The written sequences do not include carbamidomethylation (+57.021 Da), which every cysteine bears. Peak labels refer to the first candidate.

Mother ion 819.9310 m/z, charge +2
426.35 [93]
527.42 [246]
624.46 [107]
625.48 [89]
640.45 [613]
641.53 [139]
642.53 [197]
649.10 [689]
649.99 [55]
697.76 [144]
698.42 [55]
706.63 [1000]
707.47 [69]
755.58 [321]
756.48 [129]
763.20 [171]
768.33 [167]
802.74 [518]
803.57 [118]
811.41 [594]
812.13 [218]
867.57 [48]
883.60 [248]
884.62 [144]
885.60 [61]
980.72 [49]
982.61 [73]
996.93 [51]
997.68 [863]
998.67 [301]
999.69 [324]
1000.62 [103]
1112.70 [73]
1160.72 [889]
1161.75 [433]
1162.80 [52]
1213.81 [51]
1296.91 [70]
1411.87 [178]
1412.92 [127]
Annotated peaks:
426.35 y3
527.42 y4
640.45 y5
755.58 y6
883.60 y7
997.68 y8
1160.72 y9
1296.91 y10
649.10 y10 2+
1411.87 y11
706.63 y11 2+
763.20 y12 2+
642.53 b5
999.69 b8
1112.70 b9
1213.81 b10
980.72 y8-NH3
624.46 b5-H2O
867.57 b7-NH3
982.61 b8-NH3
811.41 prec-H2O 2+
641.53 y5 iso1
998.67 y8 iso1
1000.62 b8 iso1
1161.75 y9 iso1
1412.92 y11 iso1
Call: NIDK[Label:13C(6)15N(2)]YNQDLTQIR[Label:13C(6)15N(4)] - high
Precursor mass error: -1.1 ppm; Explained intensity: 81%; Measured neutral mass: 1637.847 Da; Order taken from the database: Q11-R13

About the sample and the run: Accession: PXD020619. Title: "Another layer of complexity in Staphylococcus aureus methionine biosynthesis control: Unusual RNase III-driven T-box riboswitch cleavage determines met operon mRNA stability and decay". Sample organism: Staphylococcus aureus subsp. aureus str. Newman. Conditions of this sample: strain: Newman; material: cells; medium: chemically defined medium without methionine; treatment: methionine addition after methionine deprivation; dose: 10 mM methionine. Protease for the digest: trypsin. Expect fragment mass errors of up to 0.5 m/z.